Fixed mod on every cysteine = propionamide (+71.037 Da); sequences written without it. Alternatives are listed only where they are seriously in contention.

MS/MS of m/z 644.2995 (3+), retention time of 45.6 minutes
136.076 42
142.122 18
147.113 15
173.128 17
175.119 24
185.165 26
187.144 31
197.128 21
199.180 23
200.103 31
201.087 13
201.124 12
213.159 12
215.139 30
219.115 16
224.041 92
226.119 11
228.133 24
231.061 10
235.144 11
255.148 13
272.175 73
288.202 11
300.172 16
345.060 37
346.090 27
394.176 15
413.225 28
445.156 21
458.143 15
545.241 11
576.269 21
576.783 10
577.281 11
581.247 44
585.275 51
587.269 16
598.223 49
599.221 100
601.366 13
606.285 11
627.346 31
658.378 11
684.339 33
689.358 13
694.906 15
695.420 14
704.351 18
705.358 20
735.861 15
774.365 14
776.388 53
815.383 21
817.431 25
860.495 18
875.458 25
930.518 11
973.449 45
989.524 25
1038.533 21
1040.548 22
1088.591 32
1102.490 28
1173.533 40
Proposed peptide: LTVDDDVAEGTMVGDHTR - almost certain
Mods: none | Formula: C78H127N23O32S | Monoisotopic mass: 1929.8738 Da | Share of listed intensity explained: 26% | Cleavages seen: 9 of 17 | From protein: Neurexin-3 (NRXN3, Q9Y4C0) | Location: 790-807 | Organism: Homo sapiens | Order not fixed by the main ion series: L1-T2, V3-V7, G10-T11, G14-D15, H16-T17
Fragment assignments:
136.076 42 n/a
142.122 18 n/a
147.113 15 n/a
173.128 17 n/a
175.119 24 y1+
185.165 26 n/a
187.144 31 a2+
197.128 21 b2-H2O+
199.180 23 n/a
200.103 31 n/a
201.087 13 n/a
201.124 12 n/a
213.159 12 n/a
215.139 30 b2+
219.115 16 n/a
224.041 92 n/a
226.119 11 n/a
228.133 24 n/a
231.061 10 n/a
235.144 11 n/a
255.148 13 n/a
272.175 73 n/a
288.202 11 n/a
300.172 16 n/a
345.060 37 n/a
346.090 27 int. DDD
394.176 15 n/a
413.225 28 y3+
445.156 21 int. VDDD
458.143 15 n/a
545.241 11 n/a
576.269 21 n/a
576.783 10 n/a
577.281 11 n/a
581.247 44 n/a
585.275 51 y5+
587.269 16 y11++
598.223 49 n/a
599.221 100 n/a
601.366 13 n/a
606.285 11 n/a
627.346 31 n/a
658.378 11 n/a
684.339 33 y6+
689.358 13 n/a
694.906 15 n/a
695.420 14 n/a
704.351 18 n/a
705.358 20 n/a
735.861 15 n/a
774.365 14 n/a
776.388 53 n/a
815.383 21 y7+
817.431 25 n/a
860.495 18 n/a
875.458 25 n/a
930.518 11 n/a
973.449 45 y9+
989.524 25 n/a
1038.533 21 n/a
1040.548 22 n/a
1088.591 32 n/a
1102.490 28 y10+
1173.533 40 y11+

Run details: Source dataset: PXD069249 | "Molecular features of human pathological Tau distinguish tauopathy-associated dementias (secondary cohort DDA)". The sample was prepared from Homo sapiens. Sample details: material: brain tissue, Brodmann area 39; extract: sarkosyl-insoluble fraction; clinical group: Pick's disease. The enzyme used for digestion was trypsin. Acquisition details: instrument Q Exactive HF, fragmentation HCD.